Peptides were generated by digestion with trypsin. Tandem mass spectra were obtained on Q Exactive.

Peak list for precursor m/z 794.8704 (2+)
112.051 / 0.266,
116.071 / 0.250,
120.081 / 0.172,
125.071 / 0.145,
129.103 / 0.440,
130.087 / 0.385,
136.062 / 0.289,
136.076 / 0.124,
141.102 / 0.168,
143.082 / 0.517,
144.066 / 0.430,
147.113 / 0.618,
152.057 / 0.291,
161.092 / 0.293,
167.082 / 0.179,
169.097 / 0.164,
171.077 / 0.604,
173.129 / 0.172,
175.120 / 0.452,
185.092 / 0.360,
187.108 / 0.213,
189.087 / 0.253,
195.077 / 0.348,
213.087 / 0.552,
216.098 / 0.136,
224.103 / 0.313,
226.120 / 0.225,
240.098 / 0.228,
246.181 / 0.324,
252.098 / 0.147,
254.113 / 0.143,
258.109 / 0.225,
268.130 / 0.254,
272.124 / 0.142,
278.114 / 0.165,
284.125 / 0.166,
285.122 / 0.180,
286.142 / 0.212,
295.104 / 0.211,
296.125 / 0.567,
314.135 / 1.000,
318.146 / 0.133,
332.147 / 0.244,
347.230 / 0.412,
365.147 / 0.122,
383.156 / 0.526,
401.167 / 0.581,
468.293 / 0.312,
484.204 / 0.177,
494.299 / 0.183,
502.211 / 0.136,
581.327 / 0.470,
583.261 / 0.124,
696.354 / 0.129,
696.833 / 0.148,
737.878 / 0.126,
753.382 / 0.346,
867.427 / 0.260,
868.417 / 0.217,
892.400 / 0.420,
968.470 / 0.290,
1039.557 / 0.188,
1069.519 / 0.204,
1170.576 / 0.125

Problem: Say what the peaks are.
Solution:
| m/z | ion |
|---|---|
| 147.113 | y1 +K |
| 246.181 | y2 +V |
| 347.230 | y3 +T |
| 494.299 | y4 +F |
| 581.327 | y5 +S |
| 696.354 | y6 +D |
| 753.382 | y7 +G |
| 867.427 | y8 +N |
| 968.470 | y9 +T |
| 1069.519 | y10 +T |
| 1170.576 | y11 +T |
| 144.066 | b1 +[Acetyl]-T |
| 332.147 | b3 +ST |
| 129.103 | y1-H2O |
| 130.087 | y1-NH3 |
| 213.087 | b2-H2O |
| 314.135 | b3-H2O |
| 401.167 | b4-H2O |
| 502.211 | b5-H2O |
| 116.071 | a1 |
| 120.081 | immonium F |

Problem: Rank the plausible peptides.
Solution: [Acetyl]-TSTSTTTNGDSFTVK [0.99]

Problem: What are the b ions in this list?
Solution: b1 and b3.

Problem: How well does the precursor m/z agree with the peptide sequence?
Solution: With a calculated m/z of 794.8705, the error comes to -0.1 ppm.

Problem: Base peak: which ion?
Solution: The ion observed at m/z 314.135 is b3-H2O. It represents the first 3 residues (TST), charge 1+ after loss of water.

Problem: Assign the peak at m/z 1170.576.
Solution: The peak at m/z 1170.576 is y11: the last 11 residues (TTTNGDSFTVK), charge 1+.